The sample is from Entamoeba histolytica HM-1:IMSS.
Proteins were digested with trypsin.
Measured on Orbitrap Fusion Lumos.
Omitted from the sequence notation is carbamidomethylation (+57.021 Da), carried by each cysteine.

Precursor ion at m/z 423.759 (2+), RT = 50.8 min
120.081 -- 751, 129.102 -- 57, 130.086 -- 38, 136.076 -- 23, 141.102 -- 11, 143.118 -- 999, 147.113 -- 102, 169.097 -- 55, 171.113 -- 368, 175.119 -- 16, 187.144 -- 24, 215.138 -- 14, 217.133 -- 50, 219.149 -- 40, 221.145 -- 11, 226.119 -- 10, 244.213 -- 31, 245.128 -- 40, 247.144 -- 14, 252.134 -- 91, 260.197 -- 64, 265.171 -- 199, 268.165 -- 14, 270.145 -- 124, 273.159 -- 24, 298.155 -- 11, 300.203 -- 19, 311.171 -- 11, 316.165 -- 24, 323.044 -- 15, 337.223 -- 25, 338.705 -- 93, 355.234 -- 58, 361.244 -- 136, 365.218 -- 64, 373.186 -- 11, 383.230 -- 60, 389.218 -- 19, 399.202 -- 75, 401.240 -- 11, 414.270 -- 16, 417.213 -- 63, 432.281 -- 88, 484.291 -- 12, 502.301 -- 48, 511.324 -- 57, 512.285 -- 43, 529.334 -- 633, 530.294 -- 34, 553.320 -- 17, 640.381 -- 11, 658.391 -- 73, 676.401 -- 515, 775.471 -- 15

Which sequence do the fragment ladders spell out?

In neutral form, the 2+ precursor at m/z 423.759 has a mass of 845.503 Da.

y ions in order from the C-terminus, measured from water plus a proton (19.018):
y1 147.113: +128.095 = K
y2 260.197: +113.084 = L/I
y3 361.244: +101.047 = T
y4 432.281: +71.037 = A
y5 529.334: +97.053 = P
y6 676.401: +147.067 = F
y7 775.471: +99.070 = V
Taking the last y ion from MH+ leaves 71.04 = A

AVFPATIK, calculated mass 845.501 Da, is the peptide that was matched. The masses do not tell L from I, so that choice is not read from the ladders.

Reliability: almost certain
Fragment matches: 120.081: imm. F, 129.102: y1-H2O, 130.086: y1-NH3, 141.102: internal-PA-CO, 143.118: a2, 147.113: y1, 169.097: internal-PA, 171.113: b2, 187.144: internal-TI-CO, 215.138: internal-TI, 217.133: internal-FP-CO, 219.149: internal-VF-CO, 245.128: internal-FP, 247.144: internal-VF, 252.134: internal-PAT-H2O, 260.197: y2, 265.171: y5²⁺, 270.145: internal-PAT, 316.165: internal-FPA, 338.705: y6²⁺, 361.244: y3, 383.230: internal-PATI, 414.270: y4-H2O, 417.213: internal-FPAT, 432.281: y4, 511.324: y5-H2O, 529.334: y5, 658.391: y6-H2O, 676.401: y6, 775.471: y7